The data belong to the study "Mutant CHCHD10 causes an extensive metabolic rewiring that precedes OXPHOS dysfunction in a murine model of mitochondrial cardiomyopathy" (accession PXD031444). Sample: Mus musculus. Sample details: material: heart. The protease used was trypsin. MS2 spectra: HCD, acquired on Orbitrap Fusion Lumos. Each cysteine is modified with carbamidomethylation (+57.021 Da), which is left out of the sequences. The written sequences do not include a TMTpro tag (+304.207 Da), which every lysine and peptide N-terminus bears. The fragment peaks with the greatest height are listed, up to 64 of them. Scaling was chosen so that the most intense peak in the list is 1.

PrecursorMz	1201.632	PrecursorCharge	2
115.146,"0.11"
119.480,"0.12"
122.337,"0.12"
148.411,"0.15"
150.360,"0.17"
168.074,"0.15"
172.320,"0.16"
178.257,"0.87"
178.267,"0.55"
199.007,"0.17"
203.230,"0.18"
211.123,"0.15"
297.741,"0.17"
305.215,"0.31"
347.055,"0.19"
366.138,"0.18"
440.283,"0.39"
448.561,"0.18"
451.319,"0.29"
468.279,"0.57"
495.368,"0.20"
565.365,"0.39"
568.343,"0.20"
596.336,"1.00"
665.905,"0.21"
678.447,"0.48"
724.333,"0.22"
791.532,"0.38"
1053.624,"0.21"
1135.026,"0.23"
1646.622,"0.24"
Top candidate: YQPCSPSTQEELINK
Confidence: 0.90
Could also be: n/a
Elemental formula: C92[13C]14H170N22[15N]4O34S
Intensity explained: 45%
Protein's organism: Mus musculus
Observed mass: 2401.249 Da
Order not shown by the fragments: P3-E11
Peak annotations: 451.319 y1, 565.365 y2, 678.447 y3, 791.532 y4, 468.279 b1, 596.336 b2, 440.283 a1, 568.343 a2, 305.215 tag ion